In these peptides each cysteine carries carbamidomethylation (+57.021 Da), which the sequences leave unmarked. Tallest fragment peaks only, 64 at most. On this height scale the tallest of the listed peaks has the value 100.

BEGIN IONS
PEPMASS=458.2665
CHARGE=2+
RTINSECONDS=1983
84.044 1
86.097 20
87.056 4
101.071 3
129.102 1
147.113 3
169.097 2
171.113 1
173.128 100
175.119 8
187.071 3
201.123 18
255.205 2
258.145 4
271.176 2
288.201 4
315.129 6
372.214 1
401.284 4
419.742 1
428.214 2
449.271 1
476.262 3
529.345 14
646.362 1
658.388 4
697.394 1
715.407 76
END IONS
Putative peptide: SLGEQILR - 0.99
Elemental formula: C39H70N12O13; Matched intensity: 93%; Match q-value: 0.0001; From protein: Lethal giant larvae (Lgl)-like C-terminal domain-containing protein (SMACR_08603, A0A8S8ZWF4); Precursor neutral mass: 914.518 Da; Residues whose order the peaks leave open: S1-L2
Fragment annotation:
  175.119 y1
  288.201 y2
  401.284 y3
  529.345 y4
  658.388 y5
  715.407 y6
  201.123 b2
  258.145 b3
  271.176 y2-NH3
  697.394 y6-H2O
  173.128 a2
  171.113 internal LG
  187.071 internal GE
  315.129 internal GEQ
  428.214 internal LGEQ
  84.044 immonium E-H2O
  86.097 immonium L/I
  101.071 immonium Q

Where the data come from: This one is from Sordaria macrospora. Enzymatic digestion was performed using trypsin.